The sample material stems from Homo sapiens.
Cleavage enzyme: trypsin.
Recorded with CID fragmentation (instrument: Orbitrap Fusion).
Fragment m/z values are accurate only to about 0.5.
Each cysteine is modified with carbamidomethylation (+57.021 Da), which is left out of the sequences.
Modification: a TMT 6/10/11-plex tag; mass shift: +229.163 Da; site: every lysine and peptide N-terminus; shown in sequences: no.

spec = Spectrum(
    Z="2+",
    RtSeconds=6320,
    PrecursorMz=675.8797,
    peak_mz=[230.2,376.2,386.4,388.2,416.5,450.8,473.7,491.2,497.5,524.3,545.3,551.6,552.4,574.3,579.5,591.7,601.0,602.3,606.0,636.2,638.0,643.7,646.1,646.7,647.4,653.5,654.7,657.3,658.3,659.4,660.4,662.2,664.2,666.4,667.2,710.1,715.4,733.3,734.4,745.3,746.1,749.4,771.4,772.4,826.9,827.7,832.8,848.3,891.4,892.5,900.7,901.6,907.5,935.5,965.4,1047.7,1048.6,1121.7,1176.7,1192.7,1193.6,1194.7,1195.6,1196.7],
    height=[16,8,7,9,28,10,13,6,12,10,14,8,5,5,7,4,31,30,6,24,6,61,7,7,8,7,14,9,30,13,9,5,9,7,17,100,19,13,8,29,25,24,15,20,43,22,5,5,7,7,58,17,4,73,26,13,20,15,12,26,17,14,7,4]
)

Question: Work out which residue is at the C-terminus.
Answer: Arginine (R)

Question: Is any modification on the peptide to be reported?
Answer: No reportable modification.

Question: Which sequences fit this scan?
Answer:
1. WWIGYLQR, 0.99

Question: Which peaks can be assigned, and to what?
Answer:
y4	579.5
y5	636.2
y6	749.4
y7	935.5
b2	602.3
b3	715.4
b4	772.4
b6	1048.6
b7	1176.7
a1	388.2
a2	574.3
a5	907.5
y3 or b1	416.5
p-H2O^2	667.2

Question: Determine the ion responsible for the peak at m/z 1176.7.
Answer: m/z 1176.7 represents b7, namely the first 7 residues (WWIGYLQ), charge 1+.

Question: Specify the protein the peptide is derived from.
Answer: Inactive ubiquitin thioesterase OTULINL (OTULINL, Q9NUU6), residues 75 to 82.

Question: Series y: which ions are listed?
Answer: y4, y5, y6 and y7.